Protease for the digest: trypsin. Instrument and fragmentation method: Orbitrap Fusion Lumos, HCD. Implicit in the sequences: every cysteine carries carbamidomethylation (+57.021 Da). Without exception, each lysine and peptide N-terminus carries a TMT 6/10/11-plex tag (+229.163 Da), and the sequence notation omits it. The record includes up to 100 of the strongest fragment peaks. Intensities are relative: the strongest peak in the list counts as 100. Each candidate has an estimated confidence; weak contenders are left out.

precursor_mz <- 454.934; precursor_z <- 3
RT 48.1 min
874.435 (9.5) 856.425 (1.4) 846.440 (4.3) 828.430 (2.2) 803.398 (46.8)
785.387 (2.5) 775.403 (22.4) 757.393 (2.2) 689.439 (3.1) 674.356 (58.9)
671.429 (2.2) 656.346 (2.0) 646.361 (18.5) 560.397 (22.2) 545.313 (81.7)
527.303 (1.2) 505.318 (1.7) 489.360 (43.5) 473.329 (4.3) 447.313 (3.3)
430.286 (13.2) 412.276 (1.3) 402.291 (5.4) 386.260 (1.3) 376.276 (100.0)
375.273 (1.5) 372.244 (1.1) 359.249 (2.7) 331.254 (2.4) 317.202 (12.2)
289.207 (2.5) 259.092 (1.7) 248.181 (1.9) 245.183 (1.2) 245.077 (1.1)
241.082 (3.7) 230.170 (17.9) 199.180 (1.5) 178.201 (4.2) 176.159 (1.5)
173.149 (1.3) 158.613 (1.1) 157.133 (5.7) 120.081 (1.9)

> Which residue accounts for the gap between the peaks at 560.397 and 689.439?
Here the gap is 129.042, a match for glutamate (E) with its residue mass of 129.043.

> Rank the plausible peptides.
SLDEEAIK
Estimated confidence: 99%

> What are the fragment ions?
intact tag 230.170 | internal EE-18 241.082 | internal DE 245.077 | y2^2 245.183 | internal EE 259.092 | a1 289.207 | b1 317.202 | y1-17 359.249 | y1 376.276 | a2 402.291 | b2-18 412.276 | b2 430.286 | y2 489.360 | b3-18 527.303 | b3 545.313 | y3 560.397 | a4 646.361 | b4-18 656.346 | y4-18 671.429 | b4 674.356 | y4 689.439 | a5 775.403 | b5-18 785.387 | b5 803.398 | a6 846.440 | b6-18 856.425 | b6 874.435

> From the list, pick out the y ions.
y1, y2, y3 and y4.

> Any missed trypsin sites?
Missed sites: 0.